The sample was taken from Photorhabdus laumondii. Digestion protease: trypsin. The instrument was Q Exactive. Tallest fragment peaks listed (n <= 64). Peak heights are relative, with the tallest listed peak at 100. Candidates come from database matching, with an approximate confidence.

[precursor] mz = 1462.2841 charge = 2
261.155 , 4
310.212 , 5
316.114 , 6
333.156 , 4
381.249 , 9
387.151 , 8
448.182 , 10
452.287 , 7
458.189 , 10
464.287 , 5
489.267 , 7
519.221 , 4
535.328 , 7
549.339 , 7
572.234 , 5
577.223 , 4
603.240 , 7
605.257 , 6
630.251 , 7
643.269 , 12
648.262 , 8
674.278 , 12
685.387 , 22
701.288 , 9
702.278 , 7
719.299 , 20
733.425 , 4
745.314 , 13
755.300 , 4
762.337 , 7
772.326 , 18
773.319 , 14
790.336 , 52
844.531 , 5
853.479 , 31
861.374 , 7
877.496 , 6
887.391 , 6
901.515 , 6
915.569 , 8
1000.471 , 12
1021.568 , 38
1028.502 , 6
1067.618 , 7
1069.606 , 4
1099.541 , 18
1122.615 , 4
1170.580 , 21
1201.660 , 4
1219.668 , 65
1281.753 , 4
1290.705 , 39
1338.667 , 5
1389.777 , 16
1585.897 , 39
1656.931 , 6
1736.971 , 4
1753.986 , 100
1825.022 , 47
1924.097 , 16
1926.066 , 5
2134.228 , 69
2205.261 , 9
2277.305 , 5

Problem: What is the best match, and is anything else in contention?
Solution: FGQDEAAAPIVAPAPVVAPTPAPAPVVENK
Estimated probability: 0.99
Other possibilities: none

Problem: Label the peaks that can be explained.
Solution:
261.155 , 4 y2
310.212 , 5 int PIV
316.114 , 6 int DEA
333.156 , 4 b3
381.249 , 9 int APIV
387.151 , 8 int DEAA
448.182 , 10 b4
452.287 , 7 n/a
458.189 , 10 n/a
464.287 , 5 int PAPVV
489.267 , 7 y4
519.221 , 4 n/a
535.328 , 7 int PAPVVA
549.339 , 7 int PIVAPA
572.234 , 5 n/a
577.223 , 4 b5
603.240 , 7 n/a
605.257 , 6 n/a
630.251 , 7 b6-H2O
643.269 , 12 n/a
648.262 , 8 b6
674.278 , 12 n/a
685.387 , 22 y6
701.288 , 9 b7-H2O
702.278 , 7 b7-NH3
719.299 , 20 b7
733.425 , 4 n/a
745.314 , 13 n/a
755.300 , 4 n/a
762.337 , 7 a8
772.326 , 18 b8-H2O
773.319 , 14 b8-H2O iso1
790.336 , 52 b8
844.531 , 5 n/a
853.479 , 31 y8
861.374 , 7 n/a
877.496 , 6 y18 2+
887.391 , 6 b9
901.515 , 6 n/a
915.569 , 8 n/a
1000.471 , 12 b10
1021.568 , 38 y10
1028.502 , 6 n/a
1067.618 , 7 y22 2+
1069.606 , 4 n/a
1099.541 , 18 b11
1122.615 , 4 y11
1170.580 , 21 b12
1201.660 , 4 y12-H2O
1219.668 , 65 y12
1281.753 , 4 n/a
1290.705 , 39 y13
1338.667 , 5 b14
1389.777 , 16 y14
1585.897 , 39 y16
1656.931 , 6 y17
1736.971 , 4 y18-NH3
1753.986 , 100 y18
1825.022 , 47 y19
1924.097 , 16 y20
1926.066 , 5 n/a
2134.228 , 69 y22
2205.261 , 9 y23
2277.305 , 5 n/a